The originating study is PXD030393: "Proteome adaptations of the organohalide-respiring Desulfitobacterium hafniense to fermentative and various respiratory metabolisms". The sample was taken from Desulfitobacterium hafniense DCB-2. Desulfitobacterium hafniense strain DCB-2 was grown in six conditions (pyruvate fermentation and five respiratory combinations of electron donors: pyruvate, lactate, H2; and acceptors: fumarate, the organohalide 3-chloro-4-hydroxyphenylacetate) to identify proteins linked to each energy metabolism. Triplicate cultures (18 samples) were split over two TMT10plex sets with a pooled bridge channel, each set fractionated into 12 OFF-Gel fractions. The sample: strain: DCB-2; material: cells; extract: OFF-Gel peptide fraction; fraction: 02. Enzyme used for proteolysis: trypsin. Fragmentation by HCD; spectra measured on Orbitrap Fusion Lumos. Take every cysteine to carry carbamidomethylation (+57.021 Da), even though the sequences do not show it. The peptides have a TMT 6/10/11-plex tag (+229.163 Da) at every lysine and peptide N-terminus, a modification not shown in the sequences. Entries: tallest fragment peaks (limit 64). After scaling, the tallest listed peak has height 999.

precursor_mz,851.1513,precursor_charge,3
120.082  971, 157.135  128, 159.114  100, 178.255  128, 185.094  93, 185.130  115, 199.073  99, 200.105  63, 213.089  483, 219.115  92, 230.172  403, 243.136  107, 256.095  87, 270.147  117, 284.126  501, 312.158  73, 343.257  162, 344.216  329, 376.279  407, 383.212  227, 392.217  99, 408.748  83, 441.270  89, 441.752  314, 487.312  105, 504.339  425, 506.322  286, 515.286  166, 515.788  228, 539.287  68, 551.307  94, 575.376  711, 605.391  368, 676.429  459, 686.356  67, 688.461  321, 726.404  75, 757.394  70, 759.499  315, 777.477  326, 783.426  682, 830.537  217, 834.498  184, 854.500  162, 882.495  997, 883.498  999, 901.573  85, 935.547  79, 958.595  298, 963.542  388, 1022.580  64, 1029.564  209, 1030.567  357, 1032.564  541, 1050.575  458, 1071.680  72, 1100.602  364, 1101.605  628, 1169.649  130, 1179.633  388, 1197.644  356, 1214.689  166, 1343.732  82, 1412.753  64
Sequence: IYVATGESFPDALGAAALAQK - near certain
Mods: only the fixed ones; Share of listed intensity explained: 57%; Bond coverage: 18 of 20; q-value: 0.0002; Protein: Ig domain protein (Dhaf_4481, B8FWI4); Protein positions: 253-273; Observed mass: 2550.432 Da
Peak annotations: 120.082 [immonium F]; 157.135 [internal AL-CO]; 185.094 [internal PD-CO]; 185.130 [internal AL]; 200.105 [internal AQ]; 213.089 [internal PD]; 230.172 [cleaved tag]; 284.126 [internal PDA]; 343.257 [b1]; 376.279 [y1]; 487.312 [y2-NH3]; 504.339 [y2]; 506.322 [b2]; 575.376 [y3]; 605.391 [b3]; 676.429 [b4]; 688.461 [y4]; 759.499 [y5]; 777.477 [b5]; 830.537 [y6]; 834.498 [b6]; 901.573 [y7]; 935.547 [a7]; 958.595 [y8]; 963.542 [b7]; 1022.580 [a8]; 1032.564 [b8-H2O]; 1050.575 [b8]; 1071.680 [y9]; 1169.649 [a9]; 1179.633 [b9-H2O]; 1197.644 [b9]